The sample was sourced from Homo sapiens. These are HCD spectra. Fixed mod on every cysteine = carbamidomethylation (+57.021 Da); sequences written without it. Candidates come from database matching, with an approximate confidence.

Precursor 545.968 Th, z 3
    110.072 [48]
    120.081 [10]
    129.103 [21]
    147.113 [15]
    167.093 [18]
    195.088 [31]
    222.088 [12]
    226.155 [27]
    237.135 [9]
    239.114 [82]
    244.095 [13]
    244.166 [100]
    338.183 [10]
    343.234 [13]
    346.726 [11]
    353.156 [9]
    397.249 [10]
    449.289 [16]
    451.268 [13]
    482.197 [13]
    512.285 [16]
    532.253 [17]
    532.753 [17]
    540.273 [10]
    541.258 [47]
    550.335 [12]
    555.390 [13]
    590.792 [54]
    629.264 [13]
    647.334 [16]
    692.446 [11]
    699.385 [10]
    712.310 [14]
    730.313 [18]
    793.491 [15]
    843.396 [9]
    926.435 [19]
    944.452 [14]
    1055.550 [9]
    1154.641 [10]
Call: THNEFTITHVIVPK, firm, 99%
Formula: C75H118N20O21 | Species: Homo sapiens | Neutral mass: 1634.882 Da | Stretches of unproven order: none
Ions assigned: 110.072 is immonium H; 120.081 is immonium F; 129.103 is y1-H2O; 147.113 is y1; 226.155 is y2-H2O; 237.135 is internal HV; 239.114 is b2; 244.095 is internal NE; 244.166 is y2; 338.183 is internal THV; 343.234 is y3; 346.726 is y6++; 353.156 is b3; 397.249 is y7++; 449.289 is internal HVIV; 451.268 is internal ITHV; 482.197 is b4; 512.285 is y13+++; 532.253 is b9-H2O++; 532.753 is b9-NH3++; 541.258 is b9++; 555.390 is y5; 590.792 is b10++; 629.264 is b5; 647.334 is b11++; 692.446 is y6; 699.385 is y12++; 712.310 is b6-H2O; 730.313 is b6; 793.491 is y7; 843.396 is b7; 926.435 is b8-H2O; 944.452 is b8